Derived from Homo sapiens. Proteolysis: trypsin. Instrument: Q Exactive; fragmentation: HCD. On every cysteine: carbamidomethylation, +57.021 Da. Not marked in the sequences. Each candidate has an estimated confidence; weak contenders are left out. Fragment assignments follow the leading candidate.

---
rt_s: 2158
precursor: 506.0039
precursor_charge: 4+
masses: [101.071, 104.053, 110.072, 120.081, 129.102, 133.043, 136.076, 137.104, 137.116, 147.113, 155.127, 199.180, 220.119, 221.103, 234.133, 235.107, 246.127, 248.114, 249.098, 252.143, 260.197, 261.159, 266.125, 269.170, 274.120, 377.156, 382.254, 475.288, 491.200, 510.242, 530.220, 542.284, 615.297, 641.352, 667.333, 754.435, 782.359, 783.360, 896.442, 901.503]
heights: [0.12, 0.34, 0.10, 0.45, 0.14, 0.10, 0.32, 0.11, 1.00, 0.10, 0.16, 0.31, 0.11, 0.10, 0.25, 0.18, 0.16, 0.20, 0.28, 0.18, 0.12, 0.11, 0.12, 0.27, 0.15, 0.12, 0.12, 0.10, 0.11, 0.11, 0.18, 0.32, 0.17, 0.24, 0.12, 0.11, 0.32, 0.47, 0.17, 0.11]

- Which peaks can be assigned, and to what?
  101.071 → a1
104.053 → imm(M)
110.072 → imm(H)
120.081 → imm(F)
133.043 → imm(C(cam))
137.116 → y1-H2O
155.127 → y1
246.127 → int. CL-CO
248.114 → b2-H2O
249.098 → b2-NH3
252.143 → y2-NH3
261.159 → int. FI
266.125 → b2
269.170 → y2
274.120 → int. CL
377.156 → b3-NH3
382.254 → y3
491.200 → b4-NH3
542.284 → y4
641.352 → y5
754.435 → y6
901.503 → y7

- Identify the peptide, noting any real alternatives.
  QHQNTMEDK(+8)FIVCLNK(+8)
Estimated probability: 99%

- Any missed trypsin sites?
  None present.

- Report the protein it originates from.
  DNA-dependent protein kinase catalytic subunit (PRKDC, P78527), residues 2351 to 2366.

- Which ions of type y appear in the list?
  y1, y2, y3, y4, y5, y6 and y7.